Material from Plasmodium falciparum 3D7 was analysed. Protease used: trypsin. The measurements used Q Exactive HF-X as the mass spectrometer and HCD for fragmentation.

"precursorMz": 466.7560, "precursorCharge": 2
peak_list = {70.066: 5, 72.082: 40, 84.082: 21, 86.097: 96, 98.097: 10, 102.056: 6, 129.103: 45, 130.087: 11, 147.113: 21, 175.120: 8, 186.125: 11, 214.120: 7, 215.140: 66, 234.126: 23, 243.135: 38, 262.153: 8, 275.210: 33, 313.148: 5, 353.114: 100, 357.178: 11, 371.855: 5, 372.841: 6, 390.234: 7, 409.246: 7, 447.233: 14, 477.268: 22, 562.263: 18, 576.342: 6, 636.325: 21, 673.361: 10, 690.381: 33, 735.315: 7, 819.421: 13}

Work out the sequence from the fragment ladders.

The precursor has m/z 466.7560 and charge 2+, which gives a neutral mass of 931.497 Da.

Starting from water plus a proton (19.018), the y series reads from the C-terminus:
y1 147.113: +128.095 = K
y2 275.210: +128.097 = K
y3 390.234: +115.024 = D
y4 477.268: +87.034 = S
y5 576.342: +99.074 = V
y6 690.381: +114.039 = N
y7 819.421: +129.040 = E
Delta (MH+ - last y): 113.08 = L/I

b series, read from the N-terminus, starting from a proton (1.007):
b2 243.135: +242.128 = possibly E + L/I, or K + N (order not shown)
b3 357.178: +114.043 = N

LENVSDKK matches; calculated mass 931.497 Da. The ladders do not distinguish L from I.

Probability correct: 99%
Peak identities: 72.082 -> imm(V), 84.082 -> imm(K-NH3), 86.097 -> imm(L/I), 102.056 -> imm(E), 129.103 -> y1-H2O, 130.087 -> y1-NH3, 147.113 -> y1, 186.125 -> int. NV-CO, 214.120 -> int. NV, 215.140 -> a2, 243.135 -> b2, 275.210 -> y2, 357.178 -> b3, 390.234 -> y3, 477.268 -> y4, 576.342 -> y5, 673.361 -> y6-NH3, 690.381 -> y6, 819.421 -> y7